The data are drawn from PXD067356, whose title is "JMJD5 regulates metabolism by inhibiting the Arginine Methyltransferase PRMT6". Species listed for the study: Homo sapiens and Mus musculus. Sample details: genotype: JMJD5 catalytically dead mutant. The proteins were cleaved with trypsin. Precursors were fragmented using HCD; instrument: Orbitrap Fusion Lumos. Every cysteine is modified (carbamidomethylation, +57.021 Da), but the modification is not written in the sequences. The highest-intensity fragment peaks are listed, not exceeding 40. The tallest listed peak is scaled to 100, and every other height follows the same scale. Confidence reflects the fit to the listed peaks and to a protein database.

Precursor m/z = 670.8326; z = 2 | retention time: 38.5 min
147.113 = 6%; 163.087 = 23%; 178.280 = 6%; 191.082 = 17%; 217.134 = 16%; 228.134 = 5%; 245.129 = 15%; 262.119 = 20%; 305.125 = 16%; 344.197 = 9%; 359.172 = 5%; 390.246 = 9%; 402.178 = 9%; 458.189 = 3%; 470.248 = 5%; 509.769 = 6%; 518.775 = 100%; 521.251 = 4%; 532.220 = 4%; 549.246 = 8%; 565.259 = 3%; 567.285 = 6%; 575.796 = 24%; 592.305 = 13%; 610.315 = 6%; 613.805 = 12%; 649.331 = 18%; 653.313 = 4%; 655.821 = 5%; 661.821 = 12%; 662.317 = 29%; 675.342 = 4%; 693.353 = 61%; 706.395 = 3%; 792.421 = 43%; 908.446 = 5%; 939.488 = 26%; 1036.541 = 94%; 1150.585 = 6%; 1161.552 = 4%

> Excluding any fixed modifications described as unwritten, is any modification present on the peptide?
Yes; carbamylation on the N-terminus.

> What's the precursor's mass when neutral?
The neutral mass is 1339.651 Da, from (m/z − 1.00728) × 2.

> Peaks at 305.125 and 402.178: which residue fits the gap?
The gap equals 97.053 and corresponds to proline (P), which has a residue mass of 97.053.

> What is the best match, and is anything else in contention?
(+43.01)-FNPFVTSDRSK
Conf.: 0.90
Not ruled out: -

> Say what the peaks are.
518.78: y9++
1036.54: y9
693.35: y6
792.42: y7
662.32: precursor-NH3++
939.49: y8
575.80: y10++
163.09: a1
191.08: b1
305.13: b2
217.13: internal PF-CO
245.13: internal PF
592.31: y5
344.20: internal PFV
402.18: b3
390.25: y3
549.25: b4
509.77: y9-H2O++
1150.59: y10
147.11: y1
567.29: y10-NH3++
470.25: y8++
359.17: internal NPF
521.25: a4
532.22: b4-NH3
675.34: y6-H2O

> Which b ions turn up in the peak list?
b1, b2, b3 and b4.

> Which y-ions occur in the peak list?
y1, y3, y5, y6, y7, y8, y9 and y10.

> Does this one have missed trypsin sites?
Yes, 1: after R9.